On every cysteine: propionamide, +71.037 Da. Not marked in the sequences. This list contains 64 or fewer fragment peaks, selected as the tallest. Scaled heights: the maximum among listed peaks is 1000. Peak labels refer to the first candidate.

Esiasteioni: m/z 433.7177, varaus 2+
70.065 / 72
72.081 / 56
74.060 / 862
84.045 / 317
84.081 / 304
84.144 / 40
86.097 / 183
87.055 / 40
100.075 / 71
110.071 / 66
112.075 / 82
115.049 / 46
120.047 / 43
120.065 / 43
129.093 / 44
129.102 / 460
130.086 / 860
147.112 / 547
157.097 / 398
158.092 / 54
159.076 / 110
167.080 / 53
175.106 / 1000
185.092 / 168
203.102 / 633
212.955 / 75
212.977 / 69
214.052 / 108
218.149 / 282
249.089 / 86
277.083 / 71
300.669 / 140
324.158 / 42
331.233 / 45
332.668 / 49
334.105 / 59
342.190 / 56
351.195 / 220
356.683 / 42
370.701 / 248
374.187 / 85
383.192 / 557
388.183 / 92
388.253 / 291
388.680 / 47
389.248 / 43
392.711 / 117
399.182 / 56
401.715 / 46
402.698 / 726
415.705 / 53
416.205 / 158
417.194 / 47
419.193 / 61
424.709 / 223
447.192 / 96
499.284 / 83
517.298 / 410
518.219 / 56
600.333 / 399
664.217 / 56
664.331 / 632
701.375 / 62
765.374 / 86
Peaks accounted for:
147.112,y1
218.149,y2
331.233,y3
388.253,y4
517.298,y5
664.331,y6
332.668,y6²⁺
765.374,y7
383.192,y7²⁺
203.102,b2
129.102,y1-H2O
130.086,y1-NH3
499.284,y5-H2O
600.333,y6-CH4SO
300.669,y6-CH4SO²⁺
324.158,y6-NH3²⁺
701.375,y7-CH4SO
351.195,y7-CH4SO²⁺
374.187,y7-H2O²⁺
185.092,b2-H2O
74.060,a1
175.106,a2
401.715,p-CH4SO²⁺
424.709,p-H2O²⁺
249.089,TM(+15.99) internal
277.083,M(+15.99)E internal
334.105,M(+15.99)EG internal
447.192,M(+15.99)EGL internal
84.045,imm E-H2O
84.081,imm K-NH3
86.097,imm L/I
Interpretation: TTM(+15.99)EGLAK - 99%
Modified residues: oxidation on M3 | Chemical formula: C35H63N9O14S | Calculated mass: 865.4215 Da | Matched intensity: 74% | Backbone bonds with an ion: 7 of 7 | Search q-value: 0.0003 | Species: Bos taurus | Observed mass: 865.421 Da | Residues whose order the peaks leave open: none

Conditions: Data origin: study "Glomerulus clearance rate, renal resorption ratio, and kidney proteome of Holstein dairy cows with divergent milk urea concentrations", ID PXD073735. The sample material stems from Bos taurus. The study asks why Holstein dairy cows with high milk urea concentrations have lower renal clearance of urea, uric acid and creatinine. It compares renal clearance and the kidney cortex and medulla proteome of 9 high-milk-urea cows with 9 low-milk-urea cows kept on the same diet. Recorded for this sample: strain: German Holstein; material: kidney cortex and medulla; medium: total mixed ration, 15% crude protein. The proteins underwent trypsin digestion. Mass spectrometer used: Q Exactive HF.